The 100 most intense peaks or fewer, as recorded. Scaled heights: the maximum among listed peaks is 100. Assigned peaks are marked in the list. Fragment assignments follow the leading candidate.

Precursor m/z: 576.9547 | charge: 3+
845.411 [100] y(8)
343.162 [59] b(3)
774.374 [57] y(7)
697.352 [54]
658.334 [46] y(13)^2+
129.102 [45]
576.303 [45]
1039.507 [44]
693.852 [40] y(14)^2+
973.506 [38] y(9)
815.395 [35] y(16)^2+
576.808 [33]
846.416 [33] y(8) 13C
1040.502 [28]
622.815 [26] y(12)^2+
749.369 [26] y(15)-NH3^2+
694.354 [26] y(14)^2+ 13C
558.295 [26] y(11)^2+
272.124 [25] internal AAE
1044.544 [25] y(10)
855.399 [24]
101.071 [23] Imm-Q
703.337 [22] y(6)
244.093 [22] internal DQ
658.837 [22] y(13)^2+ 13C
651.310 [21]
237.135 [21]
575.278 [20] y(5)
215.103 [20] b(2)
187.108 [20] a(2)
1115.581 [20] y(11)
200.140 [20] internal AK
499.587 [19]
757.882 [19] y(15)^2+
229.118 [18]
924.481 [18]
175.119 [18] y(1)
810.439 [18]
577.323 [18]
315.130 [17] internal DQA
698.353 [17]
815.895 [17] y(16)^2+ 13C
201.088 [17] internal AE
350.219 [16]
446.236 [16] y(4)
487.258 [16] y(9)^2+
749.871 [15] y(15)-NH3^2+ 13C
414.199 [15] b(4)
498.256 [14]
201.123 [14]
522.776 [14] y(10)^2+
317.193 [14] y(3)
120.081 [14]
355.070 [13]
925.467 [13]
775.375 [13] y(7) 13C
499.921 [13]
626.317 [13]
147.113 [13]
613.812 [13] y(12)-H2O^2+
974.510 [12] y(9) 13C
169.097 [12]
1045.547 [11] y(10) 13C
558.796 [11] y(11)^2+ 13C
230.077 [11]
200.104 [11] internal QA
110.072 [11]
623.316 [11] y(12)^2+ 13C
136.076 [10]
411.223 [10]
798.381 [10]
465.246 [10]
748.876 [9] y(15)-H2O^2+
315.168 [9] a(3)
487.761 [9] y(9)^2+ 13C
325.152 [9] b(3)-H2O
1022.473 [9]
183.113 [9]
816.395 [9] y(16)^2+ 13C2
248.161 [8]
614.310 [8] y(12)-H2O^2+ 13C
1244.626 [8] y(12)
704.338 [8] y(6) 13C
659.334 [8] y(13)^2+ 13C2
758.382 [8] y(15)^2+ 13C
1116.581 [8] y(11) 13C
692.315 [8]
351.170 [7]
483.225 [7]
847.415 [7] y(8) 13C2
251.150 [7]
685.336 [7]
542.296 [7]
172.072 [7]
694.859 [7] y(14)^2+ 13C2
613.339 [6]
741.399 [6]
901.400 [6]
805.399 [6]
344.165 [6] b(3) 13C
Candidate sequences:
* VDQAAEAAKAAQEEAAR - very high, 99%
Elemental formula: C70H117N23O28
Monoisotopic mass: 1727.8438 Da
Precursor mass error: -0.9 ppm
Bonds covered: 15 of 16
Organism: Vibrio cholerae
Observed mass: 1727.842 Da
Residues whose order the peaks leave open: none
Likely interfering peptide: IDNIAQSYTK, charge 2, m/z 576.80; its peaks: y(1) at 147.113, b(2) at 229.118, y(2) at 248.161, y(3) at 411.223, y(4) at 498.256, y(5) at 626.317, y(6) at 697.352, y(7) at 810.439, y(8) at 924.481, y(9) at 1039.507

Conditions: Species sampled: Vibrio cholerae O1 biovar El Tor str. N16961. Conditions of this sample: strain: N16961; material: membrane fraction; fraction: gel band 10. The sample was digested using trypsin. The measurements were made on Orbitrap Fusion Lumos.